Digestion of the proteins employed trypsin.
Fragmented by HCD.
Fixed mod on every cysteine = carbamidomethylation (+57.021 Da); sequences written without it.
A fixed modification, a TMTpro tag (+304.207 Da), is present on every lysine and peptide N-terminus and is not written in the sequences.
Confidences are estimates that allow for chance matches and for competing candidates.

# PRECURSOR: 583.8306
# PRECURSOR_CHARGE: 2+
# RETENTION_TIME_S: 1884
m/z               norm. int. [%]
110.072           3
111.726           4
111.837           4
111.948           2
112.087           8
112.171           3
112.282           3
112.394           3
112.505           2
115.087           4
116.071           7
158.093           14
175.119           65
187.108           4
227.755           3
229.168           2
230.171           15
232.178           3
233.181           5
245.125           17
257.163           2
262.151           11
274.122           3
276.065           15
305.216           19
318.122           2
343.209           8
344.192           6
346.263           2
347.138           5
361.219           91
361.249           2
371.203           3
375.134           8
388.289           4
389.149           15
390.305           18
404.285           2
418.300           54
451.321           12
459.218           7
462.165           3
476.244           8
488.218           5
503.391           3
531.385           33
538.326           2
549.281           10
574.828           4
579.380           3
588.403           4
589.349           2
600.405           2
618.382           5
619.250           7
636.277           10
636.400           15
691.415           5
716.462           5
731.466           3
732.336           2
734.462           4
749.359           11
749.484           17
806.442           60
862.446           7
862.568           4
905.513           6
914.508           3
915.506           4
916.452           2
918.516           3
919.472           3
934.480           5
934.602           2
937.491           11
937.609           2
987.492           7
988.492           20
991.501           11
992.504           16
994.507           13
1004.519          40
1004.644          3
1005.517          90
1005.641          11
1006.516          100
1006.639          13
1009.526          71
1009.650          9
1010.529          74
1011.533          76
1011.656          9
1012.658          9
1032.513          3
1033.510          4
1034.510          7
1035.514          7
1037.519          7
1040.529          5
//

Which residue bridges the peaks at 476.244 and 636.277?
The gap is 160.033, which matches cysteine (C) with carbamidomethylation, residue mass 160.031.

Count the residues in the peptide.
A total of 7 residues.

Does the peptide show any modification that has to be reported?
No, there is none to report.

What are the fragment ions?
112.087 is immonium R-NH3, 158.093 is y1-NH3, 175.119 is y1, 245.125 is y2-NH3, 262.151 is y2, 305.216 is whole tag, 343.209 is y3-H2O, 344.192 is y3-NH3, 361.219 is y3, 375.134 is int(CDV), 389.149 is int(ICD), 390.305 is a1, 418.300 is b1, 459.218 is y4-NH3, 462.165 is int(CDVS), 476.244 is y4, 488.218 is int(ICDV), 503.391 is a2, 531.385 is b2, 574.828 is prec-H2O^2, 619.250 is y5-NH3, 636.277 is y5, 691.415 is b3, 732.336 is y6-NH3, 749.359 is y6, 806.442 is b4, 905.513 is b5

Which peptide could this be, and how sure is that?
LICDVSR (0.99)

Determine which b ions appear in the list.
b1, b2, b3, b4 and b5.

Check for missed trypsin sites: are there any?
No missed sites.

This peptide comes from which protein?
Arginine--tRNA ligase, cytoplasmic (RARS1, P54136), residues 310 to 316.